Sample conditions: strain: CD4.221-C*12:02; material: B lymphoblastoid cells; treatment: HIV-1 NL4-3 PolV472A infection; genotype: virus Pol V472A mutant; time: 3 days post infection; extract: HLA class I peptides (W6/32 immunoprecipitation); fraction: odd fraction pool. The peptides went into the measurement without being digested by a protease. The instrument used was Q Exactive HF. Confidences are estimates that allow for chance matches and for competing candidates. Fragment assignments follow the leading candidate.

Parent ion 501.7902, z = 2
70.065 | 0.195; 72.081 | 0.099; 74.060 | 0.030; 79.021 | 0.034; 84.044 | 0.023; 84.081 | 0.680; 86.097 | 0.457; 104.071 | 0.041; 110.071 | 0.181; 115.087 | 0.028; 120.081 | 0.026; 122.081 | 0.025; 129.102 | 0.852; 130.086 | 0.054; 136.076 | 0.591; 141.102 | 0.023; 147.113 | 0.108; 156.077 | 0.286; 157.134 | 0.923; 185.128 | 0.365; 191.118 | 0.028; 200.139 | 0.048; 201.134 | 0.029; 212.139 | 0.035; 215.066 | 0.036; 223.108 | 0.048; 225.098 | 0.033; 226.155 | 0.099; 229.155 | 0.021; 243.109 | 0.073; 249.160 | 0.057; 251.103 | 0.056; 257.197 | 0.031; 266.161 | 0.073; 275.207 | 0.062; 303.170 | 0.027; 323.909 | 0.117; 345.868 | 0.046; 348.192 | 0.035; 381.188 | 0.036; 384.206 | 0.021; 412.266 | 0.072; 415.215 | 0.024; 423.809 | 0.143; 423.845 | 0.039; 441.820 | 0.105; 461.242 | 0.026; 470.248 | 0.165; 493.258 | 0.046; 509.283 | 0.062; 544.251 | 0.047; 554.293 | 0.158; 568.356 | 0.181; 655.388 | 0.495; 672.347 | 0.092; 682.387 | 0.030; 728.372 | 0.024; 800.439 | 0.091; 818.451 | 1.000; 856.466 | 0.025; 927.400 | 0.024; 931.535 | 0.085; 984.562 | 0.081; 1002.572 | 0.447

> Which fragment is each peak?
m/z 147.113: y1 +K
m/z 275.207: y2 +K
m/z 412.266: y3 +H
m/z 568.356: y5 +GV
m/z 655.388: y6 +S
m/z 818.451: y7 +Y
m/z 931.535: y8 +L
m/z 185.128: b2 +AL
m/z 348.192: b3 +Y
m/z 728.372: b7
m/z 856.466: b8 +K
m/z 129.102: y1-H2O
m/z 130.086: y1-NH3
m/z 257.197: y2-H2O
m/z 800.439: y7-H2O
m/z 157.134: a2
m/z 1002.572: precursor
m/z 223.108: internal-YS-CO
m/z 251.103: internal-YS
m/z 266.161: internal-HK
m/z 381.188: internal-SGVH
m/z 72.081: immonium V
m/z 84.081: immonium K-NH3
m/z 86.097: immonium L/I
m/z 110.071: immonium H
m/z 136.076: immonium Y

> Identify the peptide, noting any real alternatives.
ALYSGVHKK - confident, 99%

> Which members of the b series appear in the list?
b2, b3, b7 and b8.

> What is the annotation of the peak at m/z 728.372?
m/z 728.372 represents b7, namely the first 7 residues (ALYSGVH), charge 1+.